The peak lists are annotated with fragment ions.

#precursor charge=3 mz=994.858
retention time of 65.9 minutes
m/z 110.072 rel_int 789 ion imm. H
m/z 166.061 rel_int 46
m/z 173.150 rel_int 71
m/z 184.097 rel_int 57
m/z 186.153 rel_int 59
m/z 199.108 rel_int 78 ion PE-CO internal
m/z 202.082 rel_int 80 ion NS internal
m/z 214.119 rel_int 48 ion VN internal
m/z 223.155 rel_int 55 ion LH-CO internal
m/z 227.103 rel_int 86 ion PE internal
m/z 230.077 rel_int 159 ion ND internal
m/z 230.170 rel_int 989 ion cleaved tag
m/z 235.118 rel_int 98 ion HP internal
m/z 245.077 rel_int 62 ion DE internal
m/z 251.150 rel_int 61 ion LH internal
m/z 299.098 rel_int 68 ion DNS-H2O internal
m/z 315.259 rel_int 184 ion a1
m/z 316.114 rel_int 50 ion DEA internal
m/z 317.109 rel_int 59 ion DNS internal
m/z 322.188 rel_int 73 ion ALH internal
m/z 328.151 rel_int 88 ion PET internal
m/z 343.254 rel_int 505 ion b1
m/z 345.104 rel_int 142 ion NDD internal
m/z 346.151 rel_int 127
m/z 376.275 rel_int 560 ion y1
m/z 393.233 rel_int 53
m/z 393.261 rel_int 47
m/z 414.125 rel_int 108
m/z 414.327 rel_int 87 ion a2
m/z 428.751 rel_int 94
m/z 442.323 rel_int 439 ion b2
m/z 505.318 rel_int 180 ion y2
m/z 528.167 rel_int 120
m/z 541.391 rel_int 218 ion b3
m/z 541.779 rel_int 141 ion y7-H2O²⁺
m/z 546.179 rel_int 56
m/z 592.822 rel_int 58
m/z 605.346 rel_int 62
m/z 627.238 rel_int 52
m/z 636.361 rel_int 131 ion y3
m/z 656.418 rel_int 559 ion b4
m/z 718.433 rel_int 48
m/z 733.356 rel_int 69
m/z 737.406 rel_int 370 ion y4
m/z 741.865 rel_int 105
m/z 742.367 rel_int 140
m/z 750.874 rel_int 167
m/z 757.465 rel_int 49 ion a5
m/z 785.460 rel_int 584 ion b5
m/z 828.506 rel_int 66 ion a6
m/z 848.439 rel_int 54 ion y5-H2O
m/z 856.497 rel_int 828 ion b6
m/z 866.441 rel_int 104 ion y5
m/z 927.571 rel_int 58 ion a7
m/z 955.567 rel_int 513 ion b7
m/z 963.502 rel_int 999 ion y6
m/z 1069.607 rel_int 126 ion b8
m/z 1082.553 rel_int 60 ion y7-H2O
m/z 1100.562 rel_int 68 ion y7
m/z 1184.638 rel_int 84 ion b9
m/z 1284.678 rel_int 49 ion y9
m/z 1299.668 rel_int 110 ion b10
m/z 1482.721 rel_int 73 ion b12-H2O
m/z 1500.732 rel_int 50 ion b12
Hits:
- [+229.1629]-LVVDEAVNDDNSVVALHPETMEK[+229.1629] [0.99]
Modified residues: a TMT 6/10/11-plex tag on the N-terminus and a TMT 6/10/11-plex tag on K23; Chemical formula: C123[13C]8H214N30[15N]2O44S; Bonds covered: 19 of 22; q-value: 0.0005

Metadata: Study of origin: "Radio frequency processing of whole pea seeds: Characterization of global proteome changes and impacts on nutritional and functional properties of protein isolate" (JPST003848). This sample is of Lathyrus oleraceus subsp. oleraceus origin. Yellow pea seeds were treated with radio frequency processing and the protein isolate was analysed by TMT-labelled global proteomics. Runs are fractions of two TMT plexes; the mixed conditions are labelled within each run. Sample details: material: seed protein isolate. The enzyme used for digestion was trypsin. Which instrument and fragmentation? Q Exactive and HCD.